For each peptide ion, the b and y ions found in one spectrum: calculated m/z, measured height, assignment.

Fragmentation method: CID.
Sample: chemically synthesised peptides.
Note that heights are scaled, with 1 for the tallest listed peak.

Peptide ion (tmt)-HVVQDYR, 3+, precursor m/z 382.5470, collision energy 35
BEGIN PEAKS
175.119		0.060 = y1
184.118		0.010 = b1++
227.108		0.020 = y3++
233.652		0.100 = b2++
283.187		0.300 = b3++
291.138		0.060 = y4++
338.182		0.890 = y2
340.672		0.120 = y5++
347.216		0.190 = b4++
367.229		0.330 = b1
390.206		0.020 = y6++
404.729		1.000 = b5++
453.209		0.150 = y3
466.298		0.500 = b2
486.261		0.120 = b6++
565.366		0.220 = b3
581.268		0.580 = y4
680.336		0.060 = y5
END PEAKS

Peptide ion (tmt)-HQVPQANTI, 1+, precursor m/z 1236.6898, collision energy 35
BEGIN PEAKS
367.229		0.050 = b1
495.288		0.520 = b2
594.356		1.000 = b3
643.341		0.170 = y6
742.409		0.070 = y7
819.467		0.110 = b5
870.468		0.010 = y8
890.505		0.160 = b6
1004.547		0.240 = b7
1105.595		0.120 = b8
END PEAKS

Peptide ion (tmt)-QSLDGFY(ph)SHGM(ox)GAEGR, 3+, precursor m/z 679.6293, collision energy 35
BEGIN PEAKS
216.614		0.010 = y4++
232.140		0.340 = y2
358.229		0.110 = b1
361.183		0.080 = y3
415.682		0.210 = y8++
432.220		0.090 = y4
445.261		0.060 = b2
459.198		0.160 = y9++
489.242		0.300 = y5
558.345		0.150 = b3
580.713		0.120 = y10++
636.277		0.200 = y6
654.247		0.140 = y11++
672.795		0.080 = b9++
673.372		1.000 = b4
682.758		0.020 = y12++
693.298		0.590 = y7
701.306		0.270 = b10++
730.393		0.220 = b5
740.272		0.040 = y13++
774.823		0.230 = b11++
796.814		0.020 = y14++
803.334		0.100 = b12++
830.357		0.180 = y8
838.852		0.160 = b13++
840.330		0.120 = y15++
877.462		0.330 = b6
903.374		0.750 = b14++
917.389		0.160 = y9
931.885		0.070 = b15++
1120.491		0.200 = b7
1160.419		0.040 = y10
1207.523		0.130 = b8
1344.582		0.010 = b9
END PEAKS

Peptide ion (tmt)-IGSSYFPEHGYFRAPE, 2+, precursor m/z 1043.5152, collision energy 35
BEGIN PEAKS
343.254		0.060 = b1
400.276		0.110 = b2
472.251		0.040 = y4
487.308		0.070 = b3
488.735		0.020 = y8++
574.340		0.170 = b4
601.783		0.050 = y10++
619.320		0.080 = y5
624.317		0.060 = b9++
652.827		0.100 = b10++
675.317		0.030 = y11++
734.359		0.140 = b11++
737.403		0.370 = b5
756.849		0.040 = y12++
782.383		0.140 = y6
800.365		0.110 = y13++
807.893		0.130 = b12++
839.405		0.360 = y7
872.392		0.250 = y15++
884.472		0.760 = b6
885.944		0.710 = b13++
921.462		0.820 = b14++
969.989		1.000 = b15++
976.464		0.900 = y8
981.524		0.170 = b7
1105.506		0.080 = y9
1110.567		0.470 = b8
1202.559		0.950 = y10
1247.626		0.240 = b9
1304.647		0.110 = b10
1349.627		0.280 = y11
1467.711		0.080 = b11
1512.691		0.080 = y12
1599.723		0.130 = y13
1614.779		0.050 = b12
1686.755		0.050 = y14
1743.776		0.290 = y15
1841.917		0.050 = b14
END PEAKS

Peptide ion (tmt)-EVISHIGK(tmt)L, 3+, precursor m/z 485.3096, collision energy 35
BEGIN PEAKS
330.236		0.090 = y4++
398.232		1.000 = b5++
442.282		0.790 = y6++
454.774		0.290 = b6++
458.281		0.030 = b2
489.360		0.010 = y2
546.381		0.760 = y3
548.358		0.230 = y8++
571.365		0.070 = b3
658.397		0.180 = b4
659.465		0.510 = y4
661.913		0.170 = b8++
795.456		0.070 = b5
796.524		0.140 = y5
END PEAKS

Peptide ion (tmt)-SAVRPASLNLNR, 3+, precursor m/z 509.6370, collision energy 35
BEGIN PEAKS
175.119		0.100 = y1
289.162		0.030 = y2
317.202		0.040 = b1
322.208		0.670 = b4++
370.734		0.020 = b5++
388.239		0.140 = b2
402.246		0.050 = y3
406.253		0.040 = b6++
442.751		0.090 = y8++
449.769		0.110 = b7++
487.308		0.240 = b3
516.289		0.070 = y4
563.333		0.350 = b9++
570.336		0.020 = y10++
605.854		0.110 = y11++
619.875		0.020 = b10++
629.373		0.130 = y5
643.409		0.030 = b4
676.896		1.000 = b11++
716.405		0.150 = y6
787.442		0.050 = y7
884.495		0.390 = y8
END PEAKS